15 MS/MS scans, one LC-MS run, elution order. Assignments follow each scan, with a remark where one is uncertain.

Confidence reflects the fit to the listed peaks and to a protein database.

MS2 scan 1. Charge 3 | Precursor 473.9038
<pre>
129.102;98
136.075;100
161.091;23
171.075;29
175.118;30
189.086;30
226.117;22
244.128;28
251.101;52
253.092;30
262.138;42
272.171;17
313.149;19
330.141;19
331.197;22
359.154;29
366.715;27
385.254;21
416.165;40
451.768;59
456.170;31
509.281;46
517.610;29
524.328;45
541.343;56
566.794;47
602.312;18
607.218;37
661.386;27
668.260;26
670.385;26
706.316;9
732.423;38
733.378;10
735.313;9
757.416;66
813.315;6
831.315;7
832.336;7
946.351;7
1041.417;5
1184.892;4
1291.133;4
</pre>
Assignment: ESADDGIAHHLVR
Probability: 0.99
Other contenders: none in contention
What each peak is:
175.118 y1
189.086 a2
331.197 y5++
366.715 y6++
451.768 y8++
509.281 y9++
524.328 y4
566.794 y10++
602.312 y11++
661.386 y5
732.423 y6

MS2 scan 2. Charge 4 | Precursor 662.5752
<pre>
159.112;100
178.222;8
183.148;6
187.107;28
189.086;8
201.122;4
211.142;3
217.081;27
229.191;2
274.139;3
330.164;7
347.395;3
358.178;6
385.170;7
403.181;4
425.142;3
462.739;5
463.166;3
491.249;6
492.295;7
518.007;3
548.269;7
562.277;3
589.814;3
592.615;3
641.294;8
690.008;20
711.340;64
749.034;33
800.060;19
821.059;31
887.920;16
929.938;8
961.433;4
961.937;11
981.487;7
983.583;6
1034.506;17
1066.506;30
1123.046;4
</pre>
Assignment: SVSELPIM[+15.9949]HQDWLNGKEFK[+57.0215]C[+57.0215]R
Probability: 0.15
Other contenders: SVSELPIM[+15.9949]HQDWLNGK[+57.0215]EFKC[+57.0215]R, probability 0.15; SVSELPIM[+15.9949]HQDWLNGKE[+57.0215]FKC[+57.0215]R, probability 0.10
Same sequence; the site is what is uncertain.
What each peak is under the best match:
159.112 a2
183.148 internal-LP-CO
187.107 b2
189.086 internal-SE-CO
211.142 internal-LP
217.081 internal-SE
274.139 b3
330.164 internal-SEL
358.178 internal-PIM[+15.9949]
385.170 b4-H2O
403.181 b4
462.739 y6++
491.249 y7++
548.269 y8++
641.294 y14+++
711.340 y16+++
749.034 y17+++
821.059 y19+++
887.920 y13++
961.433 y14++
981.487 y7
1034.506 y16-CH4SO++
1066.506 y16++
1123.046 y17++

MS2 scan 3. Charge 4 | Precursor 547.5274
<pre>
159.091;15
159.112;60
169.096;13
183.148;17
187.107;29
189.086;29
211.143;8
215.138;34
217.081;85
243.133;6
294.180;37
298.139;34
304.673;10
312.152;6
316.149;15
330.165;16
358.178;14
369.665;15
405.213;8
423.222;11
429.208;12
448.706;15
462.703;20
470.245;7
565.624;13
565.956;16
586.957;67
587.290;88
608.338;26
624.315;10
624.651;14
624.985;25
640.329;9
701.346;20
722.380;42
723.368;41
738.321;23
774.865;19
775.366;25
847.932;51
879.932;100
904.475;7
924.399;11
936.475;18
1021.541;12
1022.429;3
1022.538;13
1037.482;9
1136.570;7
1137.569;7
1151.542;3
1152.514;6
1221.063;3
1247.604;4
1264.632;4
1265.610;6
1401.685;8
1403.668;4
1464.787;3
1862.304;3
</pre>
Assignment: VSELPIM[+15.9949]HQDWLNGKEFK
Probability: 0.98
Other contenders: none in contention
What each peak is:
159.091 imm(W)
159.112 a2
169.096 b2-H2O
183.148 internal-LP-CO
187.107 b2
189.086 internal-SE-CO
211.143 internal-LP
215.138 internal-EL-CO
217.081 internal-SE
243.133 internal-EL
294.180 y2
298.139 b3-H2O
304.673 y5++
312.152 internal-SEL-H2O
316.149 b3
330.165 internal-SEL
358.178 internal-PIM[+15.9949]
405.213 y3-H2O
423.222 y3
429.208 internal-NGKE
586.957 y14+++
587.290 y14+++ isotope
608.338 y5
624.651 y15+++
624.985 y15+++ isotope
701.346 y11++
722.380 y6
738.321 internal-PIM[+15.9949]HQD
774.865 y12++
775.366 y12++ isotope
847.932 y14-CH4SO++
879.932 y14++
904.475 y15-CH4SO++
936.475 y15++
1021.541 y8
1022.538 y8 isotope
1136.570 y9
1137.569 y9 isotope
1247.604 y10-NH3
1264.632 y10
1401.685 y11

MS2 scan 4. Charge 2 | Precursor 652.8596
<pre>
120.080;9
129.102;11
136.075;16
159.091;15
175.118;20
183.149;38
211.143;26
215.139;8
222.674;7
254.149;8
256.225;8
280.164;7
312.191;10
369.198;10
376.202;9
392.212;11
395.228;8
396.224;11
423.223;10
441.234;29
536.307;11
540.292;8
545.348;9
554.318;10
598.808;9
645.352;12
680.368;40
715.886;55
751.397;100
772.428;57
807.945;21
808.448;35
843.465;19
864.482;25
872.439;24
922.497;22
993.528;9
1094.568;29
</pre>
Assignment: PLTELPWVGHR
Probability: 0.99
Other contenders: none in contention
What each peak is:
159.091 imm(W)
175.118 y1
183.149 a2
211.143 b2
215.139 internal-LT
312.191 b3
369.198 y3
376.202 y6++
423.223 b4-H2O
441.234 b4
536.307 b5-H2O
554.318 b5
751.397 y6
864.482 y7
993.528 b9
1094.568 y9

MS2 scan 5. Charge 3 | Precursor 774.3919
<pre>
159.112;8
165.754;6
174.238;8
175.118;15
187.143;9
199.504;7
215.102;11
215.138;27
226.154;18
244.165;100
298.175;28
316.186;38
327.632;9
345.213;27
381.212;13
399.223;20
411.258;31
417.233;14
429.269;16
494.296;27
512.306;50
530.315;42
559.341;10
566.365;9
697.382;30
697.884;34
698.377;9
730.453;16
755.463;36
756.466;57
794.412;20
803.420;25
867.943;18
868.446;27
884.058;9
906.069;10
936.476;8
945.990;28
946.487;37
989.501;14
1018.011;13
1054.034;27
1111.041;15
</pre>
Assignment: VDAGSGVEPDFRVSLTSPMTVR via the M+1 peak
Probability: 0.90
Other contenders: none in contention
What each peak is:
175.118 y1
215.102 b2
697.382 y12++
697.884 y12++ isotope
794.412 y14-H2O++
803.420 y14++
867.943 y15++
868.446 y15++ isotope
945.990 y17++
946.487 y17++ isotope
989.501 y18++
1018.011 y19++
1111.041 y21++

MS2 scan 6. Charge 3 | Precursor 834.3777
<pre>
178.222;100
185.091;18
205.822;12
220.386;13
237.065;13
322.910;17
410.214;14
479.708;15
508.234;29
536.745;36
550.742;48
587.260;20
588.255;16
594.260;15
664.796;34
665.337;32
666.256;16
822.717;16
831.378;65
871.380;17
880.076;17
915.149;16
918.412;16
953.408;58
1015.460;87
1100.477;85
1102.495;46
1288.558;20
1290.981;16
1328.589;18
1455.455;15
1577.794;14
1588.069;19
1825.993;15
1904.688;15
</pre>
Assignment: AASPHSLC[+57.0215]EFIDASPSPFHVC[+57.0215]AT
Probability: 0.90
Other contenders: none in contention
What each peak is:
185.091 internal-SP
508.234 y9++
550.742 b10++
587.260 y5
664.796 b12++
665.337 internal-PSPFHV
831.378 y7
918.412 y8
953.408 b9
1015.460 y9
1100.477 b10
1102.495 y10
1288.558 y12
1328.589 b12

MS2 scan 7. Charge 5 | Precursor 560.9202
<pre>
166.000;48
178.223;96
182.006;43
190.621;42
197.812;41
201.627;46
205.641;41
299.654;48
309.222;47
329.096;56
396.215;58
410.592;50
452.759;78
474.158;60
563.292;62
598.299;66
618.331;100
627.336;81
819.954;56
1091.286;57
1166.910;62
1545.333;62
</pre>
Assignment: RNNVGHLIYVSIVGIDKIPLPYYR via the M+1 peak
Probability: 0.60
Other contenders: none in contention
What each peak is:
299.654 y4++
396.215 b7++
452.759 b8++
598.299 y4
618.331 b11-H2O++
627.336 b11++

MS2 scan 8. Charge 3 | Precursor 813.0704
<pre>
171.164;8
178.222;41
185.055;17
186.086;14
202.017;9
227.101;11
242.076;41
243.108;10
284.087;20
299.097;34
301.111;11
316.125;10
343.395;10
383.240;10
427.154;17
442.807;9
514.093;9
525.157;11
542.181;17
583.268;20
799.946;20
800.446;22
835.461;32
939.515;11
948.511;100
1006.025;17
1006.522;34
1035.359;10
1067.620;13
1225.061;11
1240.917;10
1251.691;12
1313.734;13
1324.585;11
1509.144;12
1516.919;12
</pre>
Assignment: SN[-17.0265]GGQDPEAGIDFVNKLVTEHVK
Probability: 0.40
Other contenders: none in contention
What each peak is:
185.055 b2
186.086 internal-GQ
227.101 internal-PE
242.076 b3
243.108 internal-GGQ
299.097 b4
301.111 internal-GQD
383.240 y3
427.154 b5
525.157 b6-NH3
542.181 b6
583.268 internal-PEAGID
799.946 y14++
800.446 y14++ isotope
835.461 y15++
939.515 y17-H2O++
948.511 y17++
1006.025 y18++
1006.522 y18++ isotope
1067.620 y9
1313.734 y11

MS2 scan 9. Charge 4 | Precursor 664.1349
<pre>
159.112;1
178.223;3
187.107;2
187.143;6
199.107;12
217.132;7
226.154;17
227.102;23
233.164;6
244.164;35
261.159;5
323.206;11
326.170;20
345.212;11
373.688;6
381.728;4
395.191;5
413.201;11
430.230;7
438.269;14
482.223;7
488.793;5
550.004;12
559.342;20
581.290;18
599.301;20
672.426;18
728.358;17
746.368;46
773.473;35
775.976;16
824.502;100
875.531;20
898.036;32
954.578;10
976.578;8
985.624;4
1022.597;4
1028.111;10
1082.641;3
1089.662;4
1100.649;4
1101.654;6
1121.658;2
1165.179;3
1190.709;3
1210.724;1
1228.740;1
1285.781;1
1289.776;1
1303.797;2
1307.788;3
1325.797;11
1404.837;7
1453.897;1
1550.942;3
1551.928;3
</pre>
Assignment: PEVSSVFIFPPKPKDVLTITLTPK
Probability: 0.99
Other contenders: none in contention
What each peak is:
159.112 internal-VS-CO
187.107 internal-VS
199.107 a2
226.154 y2-H2O
227.102 b2
233.164 internal-FI-CO
244.164 y2
261.159 internal-FI
323.206 internal-PPK
326.170 b3
345.212 y3
395.191 b4-H2O
413.201 b4
482.223 b5-H2O
550.004 y15+++
559.342 y5
581.290 b6-H2O
599.301 b6
672.426 y6
728.358 b7-H2O
746.368 b7
773.473 y7
775.976 y14++
824.502 y15++
898.036 y16++
954.578 y17++
985.624 y9
1028.111 y18++
1082.641 y10-H2O
1100.649 y10
1210.724 y11-H2O
1228.740 y11
1307.788 y12-H2O
1325.797 y12
1453.897 y13
1550.942 y14

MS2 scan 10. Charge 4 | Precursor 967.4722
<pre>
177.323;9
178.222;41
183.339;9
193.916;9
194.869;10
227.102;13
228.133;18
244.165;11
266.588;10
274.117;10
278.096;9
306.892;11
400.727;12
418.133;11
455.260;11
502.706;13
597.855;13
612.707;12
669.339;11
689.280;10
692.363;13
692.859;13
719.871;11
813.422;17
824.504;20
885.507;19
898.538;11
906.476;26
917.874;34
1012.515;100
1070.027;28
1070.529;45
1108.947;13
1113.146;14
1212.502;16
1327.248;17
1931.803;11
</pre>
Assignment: NLNLPDGADVTDMEQIDPDSVELPGWYRPNPGLAR via the M+2 peak
Probability: 0.60
Other contenders: none in contention
What each peak is:
228.133 b2
455.260 b4
692.363 y12++
692.859 y12++ isotope
813.422 y14++
906.476 y16++
1012.515 y18++
1070.027 y19++
1070.529 y19++ isotope

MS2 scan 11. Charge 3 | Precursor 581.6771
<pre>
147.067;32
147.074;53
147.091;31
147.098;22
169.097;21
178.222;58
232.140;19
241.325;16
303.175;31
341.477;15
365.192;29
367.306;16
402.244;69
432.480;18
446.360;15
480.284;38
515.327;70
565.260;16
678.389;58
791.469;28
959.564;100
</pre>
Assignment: GLVTSGGVLPALYLVAGR
Probability: 0.90
Other contenders: none in contention
What each peak is:
169.097 internal-PA
232.140 y2
303.175 y3
402.244 y4
480.284 y9++
515.327 y5
678.389 y6
791.469 y7
959.564 y9

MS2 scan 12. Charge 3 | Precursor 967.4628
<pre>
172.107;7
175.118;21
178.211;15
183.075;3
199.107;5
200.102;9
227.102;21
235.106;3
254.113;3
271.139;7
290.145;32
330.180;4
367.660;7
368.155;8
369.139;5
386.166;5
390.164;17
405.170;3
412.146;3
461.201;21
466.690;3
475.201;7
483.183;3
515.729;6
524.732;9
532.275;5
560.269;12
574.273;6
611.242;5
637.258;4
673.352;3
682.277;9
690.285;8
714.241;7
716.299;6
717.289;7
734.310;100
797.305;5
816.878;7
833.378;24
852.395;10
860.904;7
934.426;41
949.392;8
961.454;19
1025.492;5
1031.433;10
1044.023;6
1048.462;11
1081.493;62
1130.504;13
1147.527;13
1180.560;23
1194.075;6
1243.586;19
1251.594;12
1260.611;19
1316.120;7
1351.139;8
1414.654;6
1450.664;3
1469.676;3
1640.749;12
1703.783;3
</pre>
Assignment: QAADQNADLVVLPEYAVFTVPTMDDR plus a sodium ion in place of a proton (+21.982 Da), site not determined
Probability: 0.90
Other contenders: none in contention
What each peak is:
172.107 a2
175.118 y1
183.075 b2-NH3
199.107 internal-PT
200.102 b2
227.102 internal-PE
235.106 internal-YA
254.113 b3-NH3
271.139 b3
290.145 y2
367.660 y6++
368.155 b4-H2O
369.139 b4-NH3
386.166 b4
390.164 internal-PEY
405.170 y3
461.201 internal-PEYA
560.269 internal-PEYAV
611.242 b6-NH3
637.258 y5
682.277 b7-NH3
716.299 y6-H2O
717.289 y6-NH3
734.310 y6
833.378 y7
934.426 y8
949.392 b9
961.454 p-H2O+++
1031.433 b10-NH3
1048.462 b10
1081.493 y9
1130.504 b11-NH3
1147.527 b11
1180.560 y10
1194.075 y21++
1243.586 b12-NH3
1251.594 y11
1260.611 b12
1351.139 y24++
1414.654 y12
1469.676 b14-NH3
1640.749 y14
1703.783 b16-NH3

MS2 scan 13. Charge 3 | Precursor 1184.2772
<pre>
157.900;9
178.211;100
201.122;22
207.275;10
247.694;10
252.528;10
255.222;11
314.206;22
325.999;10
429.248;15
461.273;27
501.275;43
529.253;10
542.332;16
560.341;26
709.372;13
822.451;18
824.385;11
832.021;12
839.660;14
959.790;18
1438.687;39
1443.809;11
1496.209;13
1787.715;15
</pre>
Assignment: SLLFVIPWGSHWIVGTTDTDWSLDLAHPAASR via the M+2 peak
Probability: 0.90
Other contenders: none in contention
What each peak is:
201.122 b2
314.206 b3
461.273 b4
501.275 y5
542.332 b5-H2O
560.341 b5
709.372 y7
822.451 y8
1438.687 y13

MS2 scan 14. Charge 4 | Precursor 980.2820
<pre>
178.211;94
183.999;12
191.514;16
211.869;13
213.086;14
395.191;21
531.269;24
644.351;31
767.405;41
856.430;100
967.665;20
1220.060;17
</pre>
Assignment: VPPTRPGVVVAPADGLIC[+57.0215]LLGEATPPAELGLPDIPMQR via the M+1 peak
Probability: 0.60
Other contenders: none in contention
What each peak is:
213.086 internal-PD
395.191 internal-PPAE
531.269 y4
644.351 y5
767.405 y14++
856.430 y7

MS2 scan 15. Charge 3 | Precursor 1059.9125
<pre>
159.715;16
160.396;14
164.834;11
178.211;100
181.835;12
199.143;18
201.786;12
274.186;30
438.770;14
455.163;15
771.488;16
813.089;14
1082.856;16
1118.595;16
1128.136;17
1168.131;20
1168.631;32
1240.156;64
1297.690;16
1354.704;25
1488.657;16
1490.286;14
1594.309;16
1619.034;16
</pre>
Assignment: VVLGTDLGSVQAELVALVDRLPAPATDSDVR via the M+1 peak
Probability: 0.60
Other contenders: none in contention
What each peak is:
199.143 b2
274.186 y2
1118.595 y21++
1168.131 y22++
1168.631 y22++ isotope
1240.156 y24++
1297.690 y12

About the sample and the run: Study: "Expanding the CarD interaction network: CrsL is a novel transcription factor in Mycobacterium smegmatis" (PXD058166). Species of origin: Mycolicibacterium smegmatis. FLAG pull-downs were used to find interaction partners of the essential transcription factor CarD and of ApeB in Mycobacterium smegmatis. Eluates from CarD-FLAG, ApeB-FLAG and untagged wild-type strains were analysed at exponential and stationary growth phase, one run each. Recorded for this sample: material: cells; genotype: ApeB-FLAG; treatment: anhydrotetracycline induction; dose: 10 ng/mL anhydrotetracycline; time: stationary phase (24 h); medium: Middlebrook 7H9 with 0.2% glycerol and 0.05% Tween 80; extract: anti-FLAG immunoprecipitation eluate. The protein sample was treated with trypsin for digestion. Setup: Orbitrap Fusion Lumos, HCD.